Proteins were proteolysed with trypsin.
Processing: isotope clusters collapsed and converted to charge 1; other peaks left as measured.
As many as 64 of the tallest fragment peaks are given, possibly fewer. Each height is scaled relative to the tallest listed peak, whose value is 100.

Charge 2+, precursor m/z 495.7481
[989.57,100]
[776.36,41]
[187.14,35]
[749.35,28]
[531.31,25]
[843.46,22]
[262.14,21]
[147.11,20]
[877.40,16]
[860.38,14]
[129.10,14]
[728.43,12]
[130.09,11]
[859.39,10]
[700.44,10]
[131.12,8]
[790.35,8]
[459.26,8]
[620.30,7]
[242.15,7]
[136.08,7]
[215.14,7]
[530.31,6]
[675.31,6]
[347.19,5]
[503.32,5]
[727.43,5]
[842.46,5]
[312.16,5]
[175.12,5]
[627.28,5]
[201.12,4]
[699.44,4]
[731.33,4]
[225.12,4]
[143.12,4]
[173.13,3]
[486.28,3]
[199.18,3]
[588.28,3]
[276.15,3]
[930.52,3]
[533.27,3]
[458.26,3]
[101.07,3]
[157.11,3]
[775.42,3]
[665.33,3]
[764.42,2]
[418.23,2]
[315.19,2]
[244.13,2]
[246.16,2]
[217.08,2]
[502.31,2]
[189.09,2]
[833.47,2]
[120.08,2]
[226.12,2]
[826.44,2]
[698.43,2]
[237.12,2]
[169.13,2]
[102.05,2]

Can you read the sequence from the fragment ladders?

For precursor m/z 495.7481 and charge 2+: neutral mass 989.482 Da.

The y series is read from the C-terminus and starts from water plus a proton (19.018):
y1 147.11: +128.09 = K
y2 276.15: +129.04 = E
y3 347.19: +71.04 = A
y4 533.27: +186.08 = W
y5 620.30: +87.03 = S
y6 749.35: +129.05 = E
y7 877.40: +128.05 = Q
Between the last y ion and the whole peptide (MH+): 113.09 = L/I

So the match is IQESWAEK, and its mass works out to 989.482 Da. The masses do not tell L from I, so that choice is not read from the ladders.

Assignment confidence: 99%
Fragment matches:
101.07 → immonium Q
102.05 → immonium E
129.10 → y1-H2O
130.09 → y1-NH3
147.11 → y1
225.12 → b2-NH3
242.15 → b2
276.15 → y2
347.19 → y3
533.27 → y4
620.30 → y5
731.33 → y6-H2O
749.35 → y6
859.39 → y7-H2O
860.38 → y7-NH3
877.40 → y7